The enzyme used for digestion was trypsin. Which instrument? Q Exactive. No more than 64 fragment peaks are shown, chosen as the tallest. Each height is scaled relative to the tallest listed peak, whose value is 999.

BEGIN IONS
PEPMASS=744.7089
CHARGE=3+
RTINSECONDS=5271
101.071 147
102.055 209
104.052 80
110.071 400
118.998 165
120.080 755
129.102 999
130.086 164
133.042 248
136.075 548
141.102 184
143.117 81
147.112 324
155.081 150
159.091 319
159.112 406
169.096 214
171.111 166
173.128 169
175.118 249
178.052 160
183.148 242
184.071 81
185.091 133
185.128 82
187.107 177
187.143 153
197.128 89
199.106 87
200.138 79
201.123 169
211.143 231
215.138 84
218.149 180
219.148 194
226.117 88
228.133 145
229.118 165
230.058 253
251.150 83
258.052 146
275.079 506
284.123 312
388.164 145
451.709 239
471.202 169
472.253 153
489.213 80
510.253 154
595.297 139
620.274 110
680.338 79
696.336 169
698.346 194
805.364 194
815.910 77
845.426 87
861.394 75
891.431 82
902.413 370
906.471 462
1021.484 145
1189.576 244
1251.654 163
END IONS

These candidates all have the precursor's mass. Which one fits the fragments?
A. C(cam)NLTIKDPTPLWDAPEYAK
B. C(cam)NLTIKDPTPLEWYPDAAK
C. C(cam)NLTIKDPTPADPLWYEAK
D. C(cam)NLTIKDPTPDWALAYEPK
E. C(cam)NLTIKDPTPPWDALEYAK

It's C: C(cam)NLTIKDPTPADPLWYEAK. b and y ions matched in the spectrum: 10 for A, 9 for B, 13 for C, 9 for D and 10 for E.

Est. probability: 0.90
Matched peaks: 147.112 y1, 218.149 y2, 510.253 y4, 696.336 y5, 906.471 y7, 1021.484 y8, 1189.576 y10, 595.297 y10^2, 815.910 y14^2, 275.079 b2, 388.164 b3, 489.213 b4, 845.426 b7, 129.102 y1-H2O, 130.086 y1-NH3, 200.138 y2-H2O, 201.123 y2-NH3, 258.052 b2-NH3, 471.202 b4-H2O, 133.042 a1, 284.123 int PAD, 680.338 int PADPLW, 102.055 immonium E, 136.075 immonium Y, 159.091 immonium W